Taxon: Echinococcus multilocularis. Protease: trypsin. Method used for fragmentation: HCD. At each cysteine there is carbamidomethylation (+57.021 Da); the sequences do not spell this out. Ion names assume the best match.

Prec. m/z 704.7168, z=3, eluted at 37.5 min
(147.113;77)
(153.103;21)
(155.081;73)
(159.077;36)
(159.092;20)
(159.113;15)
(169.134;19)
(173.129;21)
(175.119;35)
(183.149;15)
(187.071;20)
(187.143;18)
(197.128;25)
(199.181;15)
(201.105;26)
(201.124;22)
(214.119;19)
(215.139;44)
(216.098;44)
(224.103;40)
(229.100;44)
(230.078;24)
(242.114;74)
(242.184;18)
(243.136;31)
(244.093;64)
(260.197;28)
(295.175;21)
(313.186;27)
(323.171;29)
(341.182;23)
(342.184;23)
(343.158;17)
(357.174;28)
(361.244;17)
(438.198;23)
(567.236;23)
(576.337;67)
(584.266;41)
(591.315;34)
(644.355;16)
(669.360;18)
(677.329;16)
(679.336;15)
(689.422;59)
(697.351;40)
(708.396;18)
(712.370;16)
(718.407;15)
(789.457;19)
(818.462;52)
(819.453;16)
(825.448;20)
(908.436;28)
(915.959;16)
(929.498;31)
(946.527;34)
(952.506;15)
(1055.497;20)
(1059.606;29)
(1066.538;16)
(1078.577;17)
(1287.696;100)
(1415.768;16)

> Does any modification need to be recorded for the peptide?
No.

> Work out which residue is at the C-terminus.
Lysine (K).

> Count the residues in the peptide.
20 amino acid residues.

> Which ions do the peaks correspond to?
147.113 is y1; 260.197 is y2; 361.244 is y3; 576.337 is y6; 689.422 is y7; 818.462 is y8; 946.527 is y9; 1059.606 is y10; 1287.696 is y12; 644.355 is y12^2+; 708.396 is y13^2+; 155.081 is b2; 242.114 is b3; 341.182 is b4; 584.266 is b6; 697.351 is b7; 825.448 is b8; 712.370 is b13^2+; 242.184 is y2-18; 929.498 is y9-17; 224.103 is b3-18; 323.171 is b4-18; 438.198 is b5-17; 567.236 is b6-17; 679.336 is b7-18; 214.119 is a3; 313.186 is a4; 669.360 is a7; 159.077 is int GT; 187.143 is int TI-28; 197.128 is int TI-18; 201.105 is int PM-28; 215.139 is int TI; 216.098 is int GGT; 229.100 is int PM; 243.136 is int EI; 244.093 is int NE; 342.184 is int PML; 343.158 is int VNE; 357.174 is int NEI

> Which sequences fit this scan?
1) PGSVNEIKPMLQELGGTTIK, probability 99%

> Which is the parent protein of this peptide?
Ankyrin: unc (EmuJ_001107000, A0A068YJ55), residues 1461 to 1480.